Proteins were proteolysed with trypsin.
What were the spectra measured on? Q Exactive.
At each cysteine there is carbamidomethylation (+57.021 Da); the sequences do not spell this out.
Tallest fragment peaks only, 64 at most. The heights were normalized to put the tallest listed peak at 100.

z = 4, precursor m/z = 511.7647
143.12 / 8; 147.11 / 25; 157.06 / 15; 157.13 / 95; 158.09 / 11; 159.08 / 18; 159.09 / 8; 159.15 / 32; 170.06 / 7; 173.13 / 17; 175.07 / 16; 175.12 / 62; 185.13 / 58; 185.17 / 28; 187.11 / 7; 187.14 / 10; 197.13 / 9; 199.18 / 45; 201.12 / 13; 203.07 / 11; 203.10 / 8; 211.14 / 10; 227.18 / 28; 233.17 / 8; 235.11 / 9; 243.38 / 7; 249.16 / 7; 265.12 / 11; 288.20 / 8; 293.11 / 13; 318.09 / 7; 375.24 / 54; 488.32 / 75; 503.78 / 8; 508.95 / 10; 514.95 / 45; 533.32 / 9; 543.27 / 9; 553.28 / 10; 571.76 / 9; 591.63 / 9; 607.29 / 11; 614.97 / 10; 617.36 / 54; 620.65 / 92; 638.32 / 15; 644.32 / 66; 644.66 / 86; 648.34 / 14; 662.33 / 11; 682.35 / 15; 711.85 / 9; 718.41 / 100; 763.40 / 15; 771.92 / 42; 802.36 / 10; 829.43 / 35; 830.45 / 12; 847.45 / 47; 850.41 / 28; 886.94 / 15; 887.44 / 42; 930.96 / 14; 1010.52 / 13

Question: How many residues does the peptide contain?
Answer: 17 residues long.

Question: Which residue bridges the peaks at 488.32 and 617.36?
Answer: The residue matching the gap of 129.04 is glutamate (E), residue mass 129.04.

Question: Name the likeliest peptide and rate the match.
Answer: {"LASDDFRTKYETELSLR": "99%"}

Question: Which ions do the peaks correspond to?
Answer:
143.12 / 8 [none]; 147.11 / 25 [none]; 157.06 / 15 [none]; 157.13 / 95 [a_2]; 158.09 / 11 [y_1-NH3]; 159.08 / 18 [internal AS]; 159.09 / 8 [none]; 159.15 / 32 [none]; 170.06 / 7 [none]; 173.13 / 17 [internal LS-CO]; 175.07 / 16 [internal SD-CO]; 175.12 / 62 [y_1]; 185.13 / 58 [b_2]; 185.17 / 28 [none]; 187.11 / 7 [none]; 187.14 / 10 [none]; 197.13 / 9 [none]; 199.18 / 45 [none]; 201.12 / 13 [internal LS]; 203.07 / 11 [internal SD]; 203.10 / 8 [none]; 211.14 / 10 [none]; 227.18 / 28 [none]; 233.17 / 8 [none]; 235.11 / 9 [none]; 243.38 / 7 [none]; 249.16 / 7 [none]; 265.12 / 11 [internal YE-CO]; 288.20 / 8 [y_2]; 293.11 / 13 [internal YE]; 318.09 / 7 [internal SDD]; 375.24 / 54 [y_3]; 488.32 / 75 [y_4]; 503.78 / 8 [none]; 508.95 / 10 [none]; 514.95 / 45 [y_12+++]; 533.32 / 9 [internal FRTK]; 543.27 / 9 [none]; 553.28 / 10 [y_13+++]; 571.76 / 9 [none]; 591.63 / 9 [y_14+++]; 607.29 / 11 [none]; 614.97 / 10 [none]; 617.36 / 54 [y_5]; 620.65 / 92 [y_15+++]; 638.32 / 15 [none]; 644.32 / 66 [y_16+++]; 644.66 / 86 [y_16+++ M+1]; 648.34 / 14 [none]; 662.33 / 11 [none]; 682.35 / 15 [none]; 711.85 / 9 [none]; 718.41 / 100 [y_6]; 763.40 / 15 [y_12-NH3++]; 771.92 / 42 [y_12++]; 802.36 / 10 [none]; 829.43 / 35 [y_13++]; 830.45 / 12 [none]; 847.45 / 47 [y_7]; 850.41 / 28 [none]; 886.94 / 15 [y_14++]; 887.44 / 42 [none]; 930.96 / 14 [none]; 1010.52 / 13 [y_8]

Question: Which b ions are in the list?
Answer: b2.

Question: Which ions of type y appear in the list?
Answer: y1, y2, y3, y4, y5, y6, y7, y8, y12, y13, y14, y15 and y16.

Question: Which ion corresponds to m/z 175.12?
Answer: m/z 175.12 is assigned as y_1, that is, the last residue (R), charge 1+.

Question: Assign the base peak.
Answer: The annotation at m/z 718.41 is y_6, which stands for the last 6 residues (TELSLR), charge 1+.